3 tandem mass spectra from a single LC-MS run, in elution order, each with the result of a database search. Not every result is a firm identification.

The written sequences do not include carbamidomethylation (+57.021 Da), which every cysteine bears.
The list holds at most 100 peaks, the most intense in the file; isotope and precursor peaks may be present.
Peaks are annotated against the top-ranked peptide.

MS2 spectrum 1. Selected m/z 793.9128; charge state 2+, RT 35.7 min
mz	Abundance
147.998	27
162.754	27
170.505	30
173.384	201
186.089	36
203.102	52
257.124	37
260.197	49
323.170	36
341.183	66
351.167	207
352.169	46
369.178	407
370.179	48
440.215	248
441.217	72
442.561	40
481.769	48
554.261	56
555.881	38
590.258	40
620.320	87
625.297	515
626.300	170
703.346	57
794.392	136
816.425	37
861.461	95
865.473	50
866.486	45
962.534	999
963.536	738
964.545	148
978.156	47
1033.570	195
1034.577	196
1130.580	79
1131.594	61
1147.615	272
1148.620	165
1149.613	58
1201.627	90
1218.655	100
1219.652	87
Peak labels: 260.197 is y2; 865.473 is y8; 962.534 is y9; 481.769 is y9^2; 1033.570 is y10; 1147.615 is y11; 1218.655 is y12; 369.178 is b4; 440.215 is b5; 554.261 is b6; 625.297 is b7; 1130.580 is y11-NH3; 1201.627 is y12-NH3; 351.167 is b4-H2O; 341.183 is a4; 186.089 is internal AN; 257.124 is internal ANA; 590.258 is internal PGNYSA; 352.169 is b4-H2O+i; 370.179 is b4+i; 441.217 is b5+i; 626.300 is b7+i; 963.536 is y9+i; 964.545 is y9+2i; 1034.577 is y10+i; 1148.620 is y11+i; 1219.652 is y12+i
Likeliest peptide: AN[Ammonia-loss]SLANAPGNYSAIIK
ID confidence: very low, 30%
Next best: none

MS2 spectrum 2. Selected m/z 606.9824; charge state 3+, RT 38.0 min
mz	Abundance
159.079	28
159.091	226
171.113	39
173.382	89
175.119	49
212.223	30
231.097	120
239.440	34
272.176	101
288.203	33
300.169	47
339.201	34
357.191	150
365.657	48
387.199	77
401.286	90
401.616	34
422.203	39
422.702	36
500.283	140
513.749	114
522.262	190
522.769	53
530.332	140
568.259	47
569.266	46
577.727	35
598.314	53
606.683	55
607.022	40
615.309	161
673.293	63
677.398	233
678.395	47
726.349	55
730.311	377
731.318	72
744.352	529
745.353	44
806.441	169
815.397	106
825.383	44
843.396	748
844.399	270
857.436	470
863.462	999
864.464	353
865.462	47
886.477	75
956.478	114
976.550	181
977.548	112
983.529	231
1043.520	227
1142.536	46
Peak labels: 175.119 is y1; 288.203 is y2; 401.286 is y3; 530.332 is y4; 677.398 is y5; 339.201 is y5^2; 806.441 is y6; 863.462 is y7; 976.550 is y8; 673.293 is b6; 730.311 is b7; 365.657 is b7^2; 843.396 is b8; 422.203 is b8^2; 956.478 is b9; 1142.536 is b11; 825.383 is b8-H2O; 815.397 is a8; 171.113 is internal GL; 422.702 is b8^2+i; 731.318 is b7+i; 844.399 is b8+i; 864.464 is y7+i; 865.462 is y7+2i; 977.548 is y8+i
Likeliest peptide: NRSEAN[Deamidated]GLLGEFELIR
ID confidence: moderate, 65%
Next best: N[Deamidated]RSEANGLLGEFELIR (very low, 35%)
Too few site-determining ions to place the modification firmly.

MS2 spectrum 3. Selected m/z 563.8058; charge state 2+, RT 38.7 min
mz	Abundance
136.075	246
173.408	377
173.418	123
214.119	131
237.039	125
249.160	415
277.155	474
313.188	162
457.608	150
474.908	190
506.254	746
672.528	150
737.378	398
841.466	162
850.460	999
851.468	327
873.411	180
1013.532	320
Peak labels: 737.378 is y5; 850.460 is y6; 1013.532 is y7; 277.155 is b2; 506.254 is y3-H2O; 249.160 is a2; 214.119 is internal VN; 136.075 is Y immonium; 851.468 is y6+i
Likeliest peptide: IYLVNW[Oxidation]FR
ID confidence: very low, 35%
Next best: none

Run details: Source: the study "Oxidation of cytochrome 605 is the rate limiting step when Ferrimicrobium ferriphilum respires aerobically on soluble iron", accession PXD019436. In terms of species, the sample is from Ferrimicrobium acidiphilum DSM 19497. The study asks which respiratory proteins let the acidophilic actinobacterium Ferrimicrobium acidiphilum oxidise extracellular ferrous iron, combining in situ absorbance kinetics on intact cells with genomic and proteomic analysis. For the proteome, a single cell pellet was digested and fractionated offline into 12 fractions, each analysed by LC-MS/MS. Recorded for this sample: strain: DSM 19497; material: cells. Proteins were digested with trypsin. Note that the data were acquired on Orbitrap Fusion with HCD fragmentation.